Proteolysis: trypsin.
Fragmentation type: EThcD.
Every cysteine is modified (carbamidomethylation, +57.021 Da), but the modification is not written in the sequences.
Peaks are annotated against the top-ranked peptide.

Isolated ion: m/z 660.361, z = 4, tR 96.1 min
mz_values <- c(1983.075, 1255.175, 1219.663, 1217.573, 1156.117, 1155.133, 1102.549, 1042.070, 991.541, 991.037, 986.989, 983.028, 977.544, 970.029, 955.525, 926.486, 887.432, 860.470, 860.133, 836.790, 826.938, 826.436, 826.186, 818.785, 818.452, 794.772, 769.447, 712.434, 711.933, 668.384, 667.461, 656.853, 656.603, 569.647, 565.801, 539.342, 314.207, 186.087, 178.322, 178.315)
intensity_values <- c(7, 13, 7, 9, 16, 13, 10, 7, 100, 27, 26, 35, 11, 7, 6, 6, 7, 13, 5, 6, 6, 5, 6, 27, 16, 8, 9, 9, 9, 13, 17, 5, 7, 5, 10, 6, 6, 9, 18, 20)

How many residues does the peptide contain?
It has 26 residues.

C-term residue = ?
K = lysine.

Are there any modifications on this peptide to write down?
Nope.

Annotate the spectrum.
ion	m/z
b2	186.087
y9+++	314.207
y10++	539.342
z6	667.461
z13++	711.933
z13++ isotope	712.434
z14++	769.447
y23+++	794.772
y24+++	818.452
y24+++ isotope	818.785
z25+++	836.790
z18++	955.525
c20++	986.989
c12	1102.549
z22++	1155.133
c13	1217.573
c25++	1255.175

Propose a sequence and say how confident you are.
NAAGQVTADVTGDLTFHGVTKPIVVK
Match confidence: high
Not ruled out: -

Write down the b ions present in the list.
b2.

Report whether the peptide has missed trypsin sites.
No missed cleavages.

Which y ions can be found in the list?
y9, y10, y23 and y24.